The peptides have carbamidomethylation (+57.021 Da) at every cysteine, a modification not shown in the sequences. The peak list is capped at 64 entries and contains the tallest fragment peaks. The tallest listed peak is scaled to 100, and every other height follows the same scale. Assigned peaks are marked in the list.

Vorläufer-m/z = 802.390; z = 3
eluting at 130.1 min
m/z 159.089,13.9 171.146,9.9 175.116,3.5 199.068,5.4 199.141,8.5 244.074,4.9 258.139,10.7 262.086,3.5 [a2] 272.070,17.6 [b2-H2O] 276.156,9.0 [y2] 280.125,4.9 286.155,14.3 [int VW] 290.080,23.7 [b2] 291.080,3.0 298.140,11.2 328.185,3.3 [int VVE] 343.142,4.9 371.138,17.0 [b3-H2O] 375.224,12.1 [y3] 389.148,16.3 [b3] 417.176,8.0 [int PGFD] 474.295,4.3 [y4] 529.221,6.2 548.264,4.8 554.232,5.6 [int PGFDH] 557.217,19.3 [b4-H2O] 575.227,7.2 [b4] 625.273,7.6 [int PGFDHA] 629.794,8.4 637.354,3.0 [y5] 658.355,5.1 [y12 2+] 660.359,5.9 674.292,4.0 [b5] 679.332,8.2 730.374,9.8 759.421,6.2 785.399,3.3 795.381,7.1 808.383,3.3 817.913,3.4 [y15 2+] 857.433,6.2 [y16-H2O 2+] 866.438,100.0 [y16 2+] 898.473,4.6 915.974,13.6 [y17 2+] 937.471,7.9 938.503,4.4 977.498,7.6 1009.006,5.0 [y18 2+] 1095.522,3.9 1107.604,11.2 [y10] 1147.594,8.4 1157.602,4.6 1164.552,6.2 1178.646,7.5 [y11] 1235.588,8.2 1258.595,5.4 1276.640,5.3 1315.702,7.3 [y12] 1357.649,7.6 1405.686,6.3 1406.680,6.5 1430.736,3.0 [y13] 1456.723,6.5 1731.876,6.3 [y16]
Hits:
1. ECVWVPGFDHAGIATQYVVEK (confidence 99%)
Molecular formula: C110H161N27O32S | Matched intensity: 59% | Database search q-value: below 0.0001 | Precursor neutral mass: 2404.148 Da | Order not fixed by the main ion series: E1-C2, G7-F8, G12-Q16, E20-K21

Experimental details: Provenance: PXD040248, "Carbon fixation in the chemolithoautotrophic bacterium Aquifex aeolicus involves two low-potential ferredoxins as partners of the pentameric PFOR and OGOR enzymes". The origin of the sample is Aquifex aeolicus. Sample details: strain: VF5; material: cells; medium: SME mineral medium with thiosulfate under H2/CO2; time: late exponential phase; extract: total protein extract (5% SDS), S-Trap digestion. Enzymatic digestion was performed using trypsin. Tandem mass spectra were obtained on Q Exactive by means of HCD fragmentation.